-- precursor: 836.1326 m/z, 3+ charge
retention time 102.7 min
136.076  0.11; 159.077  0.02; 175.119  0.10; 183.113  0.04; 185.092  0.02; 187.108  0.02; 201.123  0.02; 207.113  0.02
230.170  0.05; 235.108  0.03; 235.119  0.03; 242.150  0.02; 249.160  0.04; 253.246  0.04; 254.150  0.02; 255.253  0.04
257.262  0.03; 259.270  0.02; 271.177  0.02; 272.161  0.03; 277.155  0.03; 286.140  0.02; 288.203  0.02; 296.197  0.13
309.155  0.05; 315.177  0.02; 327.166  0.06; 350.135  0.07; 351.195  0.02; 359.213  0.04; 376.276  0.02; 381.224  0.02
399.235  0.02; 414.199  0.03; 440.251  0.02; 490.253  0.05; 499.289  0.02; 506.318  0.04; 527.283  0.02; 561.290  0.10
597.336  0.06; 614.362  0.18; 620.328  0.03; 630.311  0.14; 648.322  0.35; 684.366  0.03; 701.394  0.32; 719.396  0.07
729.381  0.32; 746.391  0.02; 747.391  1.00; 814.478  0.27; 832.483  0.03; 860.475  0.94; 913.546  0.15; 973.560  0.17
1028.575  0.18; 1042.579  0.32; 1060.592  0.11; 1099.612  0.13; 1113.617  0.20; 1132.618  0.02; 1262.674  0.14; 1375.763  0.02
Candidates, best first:
  [TMT6plex]-EMASVLLSALYADVISPTQIR: 0.99
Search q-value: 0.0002; Source protein: Peptide chain release factor 1 (KIW84_041984, A0A9D5AQ11); Residues: 178-198; Organism: Pisum sativum; Measured neutral mass: 2505.376 Da
Peak assignments:
136.076  0.11 Y immonium; 159.077  0.02 AS internal; 175.119  0.10 y1; 183.113  0.04 LS-H2O internal; 185.092  0.02 SP internal; 187.108  0.02 SV internal; 201.123  0.02 LS internal; 207.113  0.02 YA-CO internal
230.170  0.05 whole tag; 235.108  0.03 YA internal; 235.119  0.03 ?; 242.150  0.02 QI internal; 249.160  0.04 LY-CO internal; 253.246  0.04 ?; 254.150  0.02 LSA-H2O internal; 255.253  0.04 ?
257.262  0.03 ?; 259.270  0.02 ?; 271.177  0.02 y2-NH3; 272.161  0.03 LSA internal; 277.155  0.03 LY internal; 286.140  0.02 ADV internal; 288.203  0.02 y2; 296.197  0.13 ?
309.155  0.05 PTQ-H2O internal; 315.177  0.02 ?; 327.166  0.06 PTQ internal; 350.135  0.07 YAD internal; 351.195  0.02 ?; 359.213  0.04 b1; 376.276  0.02 ?; 381.224  0.02 ?
399.235  0.02 y3-NH3; 414.199  0.03 SPTQ internal; 440.251  0.02 PTQI internal; 490.253  0.05 b2; 499.289  0.02 ?; 506.318  0.04 ?; 527.283  0.02 ?; 561.290  0.10 b3
597.336  0.06 y5-NH3; 614.362  0.18 y5; 620.328  0.03 a4; 630.311  0.14 b4-H2O; 648.322  0.35 b4; 684.366  0.03 y6-NH3; 701.394  0.32 y6; 719.396  0.07 a5
729.381  0.32 b5-H2O; 746.391  0.02 ?; 747.391  1.00 b5; 814.478  0.27 y7; 832.483  0.03 a6; 860.475  0.94 b6; 913.546  0.15 y8; 973.560  0.17 b7
1028.575  0.18 y9; 1042.579  0.32 b8-H2O; 1060.592  0.11 b8; 1099.612  0.13 y10; 1113.617  0.20 b9-H2O; 1132.618  0.02 ?; 1262.674  0.14 y11; 1375.763  0.02 y12

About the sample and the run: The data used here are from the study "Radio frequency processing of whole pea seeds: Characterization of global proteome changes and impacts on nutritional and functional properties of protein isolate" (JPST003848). Sampled organism(s): Lathyrus oleraceus subsp. oleraceus. Proteins were cut into peptides with trypsin. Acquisition instrument: Q Exactive.